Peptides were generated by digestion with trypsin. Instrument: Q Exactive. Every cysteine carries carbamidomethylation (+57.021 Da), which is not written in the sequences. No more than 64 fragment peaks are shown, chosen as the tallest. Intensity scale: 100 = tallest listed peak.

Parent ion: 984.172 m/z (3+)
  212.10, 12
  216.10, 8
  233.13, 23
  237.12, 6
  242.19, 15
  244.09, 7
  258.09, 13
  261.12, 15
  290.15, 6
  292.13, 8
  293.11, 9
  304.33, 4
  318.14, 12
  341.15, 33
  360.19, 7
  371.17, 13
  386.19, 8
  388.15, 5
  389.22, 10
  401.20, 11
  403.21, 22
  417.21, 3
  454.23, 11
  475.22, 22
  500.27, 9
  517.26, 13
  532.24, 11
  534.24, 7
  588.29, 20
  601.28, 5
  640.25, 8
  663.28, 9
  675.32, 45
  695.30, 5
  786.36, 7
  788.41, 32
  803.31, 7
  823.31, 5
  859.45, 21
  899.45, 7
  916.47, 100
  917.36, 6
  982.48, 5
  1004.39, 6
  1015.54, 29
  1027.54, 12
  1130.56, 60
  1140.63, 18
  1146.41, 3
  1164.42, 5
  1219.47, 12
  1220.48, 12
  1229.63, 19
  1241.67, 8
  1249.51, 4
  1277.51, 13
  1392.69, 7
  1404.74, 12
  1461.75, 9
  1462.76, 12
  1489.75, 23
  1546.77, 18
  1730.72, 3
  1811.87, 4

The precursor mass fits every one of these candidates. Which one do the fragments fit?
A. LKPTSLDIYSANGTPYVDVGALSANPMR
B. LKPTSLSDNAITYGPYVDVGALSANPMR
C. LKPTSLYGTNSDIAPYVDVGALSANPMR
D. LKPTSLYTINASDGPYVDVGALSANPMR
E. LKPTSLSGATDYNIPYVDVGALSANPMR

Choose B, LKPTSLSDNAITYGPYVDVGALSANPMR.

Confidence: confident
Matched peaks: 212.10 (NP internal) | 233.13 (PY-28 internal) | 242.19 (b2) | 261.12 (PY internal) | 318.14 (YGP internal) | 360.19 (PYV internal) | 386.19 (y3-17) | 388.15 (SDNA internal) | 403.21 (y3) | 417.21 (GPYV internal) | 475.22 (PYVD internal) | 517.26 (y4) | 588.29 (y5) | 601.28 (PTSLSD internal) | 675.32 (y6) | 788.41 (y7) | 859.45 (y8) | 899.45 (y9-17) | 916.47 (y9) | 1015.54 (y10) | 1027.54 (b10) | 1130.56 (y11) | 1140.63 (b11) | 1229.63 (y12) | 1241.67 (b12) | 1392.69 (y13) | 1404.74 (b13) | 1461.75 (b14) | 1462.76 (b14 M+1) | 1489.75 (y14) | 1546.77 (y15)